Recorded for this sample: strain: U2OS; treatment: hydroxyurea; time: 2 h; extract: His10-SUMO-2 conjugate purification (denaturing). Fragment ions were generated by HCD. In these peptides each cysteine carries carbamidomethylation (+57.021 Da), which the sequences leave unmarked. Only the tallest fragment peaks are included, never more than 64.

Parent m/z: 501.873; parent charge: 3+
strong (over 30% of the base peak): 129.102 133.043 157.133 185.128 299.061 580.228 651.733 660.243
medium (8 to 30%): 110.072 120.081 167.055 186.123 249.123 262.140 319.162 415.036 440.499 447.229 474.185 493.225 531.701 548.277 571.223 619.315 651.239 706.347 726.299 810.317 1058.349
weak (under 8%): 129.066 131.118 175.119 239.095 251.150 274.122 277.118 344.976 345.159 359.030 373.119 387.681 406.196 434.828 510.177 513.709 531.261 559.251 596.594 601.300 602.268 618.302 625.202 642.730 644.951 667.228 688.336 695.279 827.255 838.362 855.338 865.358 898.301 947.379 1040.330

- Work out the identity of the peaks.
  262.140: y_2 +KD; 319.162: y_3 +G; 406.196: y_4 +S; 493.225: y_5 +S; 695.279: y_7 +SD; 810.317: y_8 +D; 947.379: y_9 +H; 474.185: y_9++; 531.701: y_10++ +D; 580.228: y_11++ +P; 660.243: y_12++ +C; 440.499: y_12+++; 185.128: b_2 +AL; 345.159: b_3 +C; 571.223: y_11-H2O++; 651.239: y_12-H2O++; 651.733: y_12-NH3++; 157.133: a_2; 186.123: internal GK; 274.122: internal LC; 373.119: internal CPD; 510.177: internal CPDH; 667.228: internal PDHDSD; 110.072: Imm-H; 133.043: Imm-C(cam)

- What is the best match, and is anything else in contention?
  ALCPDHDSDSSGKD
Match confidence: 99%
Not ruled out: none in contention